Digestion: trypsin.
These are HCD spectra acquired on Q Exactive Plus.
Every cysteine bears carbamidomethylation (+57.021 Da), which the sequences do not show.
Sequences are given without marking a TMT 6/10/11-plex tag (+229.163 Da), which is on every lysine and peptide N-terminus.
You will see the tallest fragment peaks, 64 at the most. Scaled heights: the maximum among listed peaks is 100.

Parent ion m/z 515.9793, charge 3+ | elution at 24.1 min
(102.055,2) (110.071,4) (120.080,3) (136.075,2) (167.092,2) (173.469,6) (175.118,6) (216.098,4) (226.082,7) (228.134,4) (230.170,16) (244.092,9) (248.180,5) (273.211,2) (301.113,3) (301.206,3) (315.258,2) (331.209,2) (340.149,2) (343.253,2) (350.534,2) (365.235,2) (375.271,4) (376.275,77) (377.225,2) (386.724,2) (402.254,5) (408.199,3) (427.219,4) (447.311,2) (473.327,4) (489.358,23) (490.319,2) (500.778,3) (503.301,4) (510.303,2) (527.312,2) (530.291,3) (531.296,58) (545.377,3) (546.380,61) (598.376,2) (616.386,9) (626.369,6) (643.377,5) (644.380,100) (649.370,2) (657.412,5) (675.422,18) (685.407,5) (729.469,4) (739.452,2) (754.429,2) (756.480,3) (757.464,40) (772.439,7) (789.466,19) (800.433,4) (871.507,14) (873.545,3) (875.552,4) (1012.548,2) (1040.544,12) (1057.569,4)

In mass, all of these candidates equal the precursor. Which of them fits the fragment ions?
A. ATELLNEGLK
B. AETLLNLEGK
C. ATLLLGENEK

A.

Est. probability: 0.99
Peak labels: 102.055 is imm. E | 216.098 is NE-CO internal | 226.082 is NE-H2O internal | 228.134 is LN internal | 230.170 is intact tag | 244.092 is NE internal | 273.211 is a1 | 301.113 is NEG internal | 301.206 is b1 | 376.275 is y1 | 386.724 is y5-NH3 2+ | 402.254 is b2 | 489.358 is y2 | 503.301 is a3 | 510.303 is parent-NH3 3+ | 531.296 is b3 | 546.380 is y3 | 616.386 is a4 | 626.369 is b4-H2O | 644.380 is b4 | 657.412 is y4-H2O | 675.422 is y4 | 729.469 is a5 | 739.452 is b5-H2O | 757.464 is b5 | 772.439 is y5-NH3 | 789.466 is y5 | 871.507 is b6 | 1040.544 is b8-NH3 | 1057.569 is b8